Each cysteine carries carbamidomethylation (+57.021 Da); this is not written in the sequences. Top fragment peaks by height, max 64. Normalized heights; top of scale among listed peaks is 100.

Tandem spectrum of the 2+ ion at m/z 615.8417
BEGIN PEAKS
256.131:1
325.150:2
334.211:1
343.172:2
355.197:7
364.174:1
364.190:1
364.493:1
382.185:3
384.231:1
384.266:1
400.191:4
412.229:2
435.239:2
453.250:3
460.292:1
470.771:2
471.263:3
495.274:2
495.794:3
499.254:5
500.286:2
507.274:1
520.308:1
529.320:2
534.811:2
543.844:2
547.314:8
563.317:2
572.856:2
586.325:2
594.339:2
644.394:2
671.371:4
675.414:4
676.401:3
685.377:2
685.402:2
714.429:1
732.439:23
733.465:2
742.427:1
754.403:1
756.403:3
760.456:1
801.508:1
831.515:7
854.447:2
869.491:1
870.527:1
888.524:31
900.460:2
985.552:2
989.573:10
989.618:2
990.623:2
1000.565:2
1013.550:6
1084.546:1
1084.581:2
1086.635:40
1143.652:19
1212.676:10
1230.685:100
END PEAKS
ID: SGPTGVGKSELAK
Confidence in the match: secure
Modifications: none | Formula: C52H91N15O19 | Calculated mass: 1229.6616 Da | Backbone bonds with an ion: 11 of 12 | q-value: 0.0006 | Observed mass: 1229.669 Da | Order not fixed by the main ion series: S9-E10
Peak annotations:
1230.685 → precursor
1086.635 → y11
888.524 → y9
732.439 → y7
1143.652 → y12
989.573 → y10
547.314 → y5
831.515 → y8
1013.550 → b11
499.254 → b6
400.191 → b5
675.414 → y6
471.263 → a6
900.460 → b10
563.317 → y12-H2O²⁺
1084.581 → b12
534.811 → y11-H2O²⁺
325.150 → b4-H2O
256.131 → int GPT
870.527 → y9-H2O
507.274 → b11²⁺
714.429 → y7-H2O

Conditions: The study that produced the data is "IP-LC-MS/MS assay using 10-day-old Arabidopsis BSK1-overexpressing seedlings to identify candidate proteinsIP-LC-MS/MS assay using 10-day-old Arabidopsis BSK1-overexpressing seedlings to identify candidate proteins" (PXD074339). This one is from Arabidopsis thaliana. Experimental condition: material: seedlings; time: 10 days; extract: anti-GFP immunoprecipitation. The sample was digested using trypsin. Spectra were acquired by CID fragmentation; the instrument was timsTOF Pro.